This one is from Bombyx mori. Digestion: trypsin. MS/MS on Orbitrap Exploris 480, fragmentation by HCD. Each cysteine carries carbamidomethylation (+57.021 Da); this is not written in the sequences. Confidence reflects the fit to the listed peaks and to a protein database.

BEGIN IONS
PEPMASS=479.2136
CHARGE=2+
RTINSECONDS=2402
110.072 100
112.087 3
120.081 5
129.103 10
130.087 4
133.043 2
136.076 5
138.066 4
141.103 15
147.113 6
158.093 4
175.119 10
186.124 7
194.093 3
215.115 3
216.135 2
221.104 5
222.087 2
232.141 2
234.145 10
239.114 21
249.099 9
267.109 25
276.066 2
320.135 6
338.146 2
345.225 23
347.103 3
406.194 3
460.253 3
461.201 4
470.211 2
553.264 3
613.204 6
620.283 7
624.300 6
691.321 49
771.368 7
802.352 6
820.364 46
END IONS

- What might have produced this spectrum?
  HEACDLGR - 99%

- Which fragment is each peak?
  110.072 (imm. H), 112.087 (imm. R-NH3), 133.043 (imm. C(cam)), 158.093 (y1-NH3), 175.119 (y1), 215.115 (y2-NH3), 232.141 (y2), 239.114 (a2), 249.099 (b2-H2O), 267.109 (b2), 276.066 (int(CD)), 320.135 (b3-H2O), 338.146 (b3), 345.225 (y3), 347.103 (int(ACD)), 460.253 (y4), 470.211 (precursor-H2O(2+)), 613.204 (b5), 620.283 (y5), 691.321 (y6), 802.352 (y7-H2O), 820.364 (y7)

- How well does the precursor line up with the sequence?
  The m/z should be 479.2140 in theory, so the error is -0.8 ppm.

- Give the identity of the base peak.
  The peak at m/z 110.072 is assigned to imm. H, which represents the immonium ion of histidine.

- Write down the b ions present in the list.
  b2, b3 and b5.